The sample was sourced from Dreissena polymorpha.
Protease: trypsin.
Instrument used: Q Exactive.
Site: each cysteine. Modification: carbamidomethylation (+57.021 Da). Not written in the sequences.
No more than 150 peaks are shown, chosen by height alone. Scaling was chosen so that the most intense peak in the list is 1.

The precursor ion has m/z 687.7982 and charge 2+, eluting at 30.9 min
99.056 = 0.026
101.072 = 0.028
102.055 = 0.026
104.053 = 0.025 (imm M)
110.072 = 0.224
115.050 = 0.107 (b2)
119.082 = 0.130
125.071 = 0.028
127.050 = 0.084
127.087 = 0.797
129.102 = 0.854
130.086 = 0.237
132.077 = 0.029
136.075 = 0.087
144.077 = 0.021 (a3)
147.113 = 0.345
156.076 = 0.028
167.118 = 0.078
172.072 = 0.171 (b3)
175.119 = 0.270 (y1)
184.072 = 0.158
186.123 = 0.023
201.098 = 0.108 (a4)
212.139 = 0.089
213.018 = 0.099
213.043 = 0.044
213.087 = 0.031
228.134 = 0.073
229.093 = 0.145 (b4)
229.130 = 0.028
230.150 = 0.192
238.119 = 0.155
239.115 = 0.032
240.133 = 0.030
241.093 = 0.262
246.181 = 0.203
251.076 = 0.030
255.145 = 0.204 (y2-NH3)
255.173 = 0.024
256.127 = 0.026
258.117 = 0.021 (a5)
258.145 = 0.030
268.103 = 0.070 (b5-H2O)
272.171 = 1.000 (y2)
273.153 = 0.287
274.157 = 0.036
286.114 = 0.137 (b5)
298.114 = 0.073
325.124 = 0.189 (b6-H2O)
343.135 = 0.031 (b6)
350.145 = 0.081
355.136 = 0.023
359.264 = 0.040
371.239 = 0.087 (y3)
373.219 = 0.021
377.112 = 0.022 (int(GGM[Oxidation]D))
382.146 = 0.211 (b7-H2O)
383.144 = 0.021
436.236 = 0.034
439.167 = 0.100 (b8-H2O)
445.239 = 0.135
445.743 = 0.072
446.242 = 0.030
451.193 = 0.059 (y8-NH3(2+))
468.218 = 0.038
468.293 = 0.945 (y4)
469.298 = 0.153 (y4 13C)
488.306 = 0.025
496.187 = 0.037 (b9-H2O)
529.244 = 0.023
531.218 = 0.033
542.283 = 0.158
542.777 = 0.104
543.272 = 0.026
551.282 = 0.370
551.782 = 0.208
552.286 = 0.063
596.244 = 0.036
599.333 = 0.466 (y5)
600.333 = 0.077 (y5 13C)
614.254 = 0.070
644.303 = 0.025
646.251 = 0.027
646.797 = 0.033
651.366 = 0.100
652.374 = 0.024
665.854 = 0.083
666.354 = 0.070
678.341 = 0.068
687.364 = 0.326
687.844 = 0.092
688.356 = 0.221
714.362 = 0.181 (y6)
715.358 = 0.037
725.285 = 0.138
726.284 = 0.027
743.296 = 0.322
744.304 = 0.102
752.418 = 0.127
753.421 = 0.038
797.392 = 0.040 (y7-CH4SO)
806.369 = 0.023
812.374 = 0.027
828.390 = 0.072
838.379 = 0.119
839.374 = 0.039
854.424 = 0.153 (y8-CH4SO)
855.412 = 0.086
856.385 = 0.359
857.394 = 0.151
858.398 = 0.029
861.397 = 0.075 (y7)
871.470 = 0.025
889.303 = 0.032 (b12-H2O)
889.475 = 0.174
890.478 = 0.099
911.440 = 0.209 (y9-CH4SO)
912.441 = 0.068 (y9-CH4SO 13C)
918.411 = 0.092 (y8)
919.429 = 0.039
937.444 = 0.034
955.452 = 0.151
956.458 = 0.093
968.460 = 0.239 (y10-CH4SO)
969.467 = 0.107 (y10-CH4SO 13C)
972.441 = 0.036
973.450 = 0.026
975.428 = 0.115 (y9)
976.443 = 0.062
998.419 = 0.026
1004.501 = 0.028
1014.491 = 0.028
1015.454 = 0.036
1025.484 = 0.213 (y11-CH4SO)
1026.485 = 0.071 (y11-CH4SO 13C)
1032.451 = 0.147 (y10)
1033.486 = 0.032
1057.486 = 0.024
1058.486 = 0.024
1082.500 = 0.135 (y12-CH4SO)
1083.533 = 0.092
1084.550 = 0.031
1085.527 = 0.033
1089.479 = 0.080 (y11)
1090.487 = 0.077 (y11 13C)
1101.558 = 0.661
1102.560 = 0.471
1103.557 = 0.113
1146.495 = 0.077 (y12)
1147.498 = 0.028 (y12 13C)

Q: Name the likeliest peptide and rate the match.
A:
  GGGGGGGGGM[Oxidation]DMPVPR - 99%

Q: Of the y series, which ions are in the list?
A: y1, y2, y3, y4, y5, y6, y7, y8, y9, y10, y11 and y12.

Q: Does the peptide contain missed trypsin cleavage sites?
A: Missed sites: 0.

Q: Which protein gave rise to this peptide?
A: K Homology domain-containing protein (DPMN_150610, A0A9D4FE32), residues 286 to 301 (other genes whose proteins hold it: 1).

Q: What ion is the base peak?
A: The ion at m/z 272.171 is y2, corresponding to the last 2 residues (PR), charge 1+.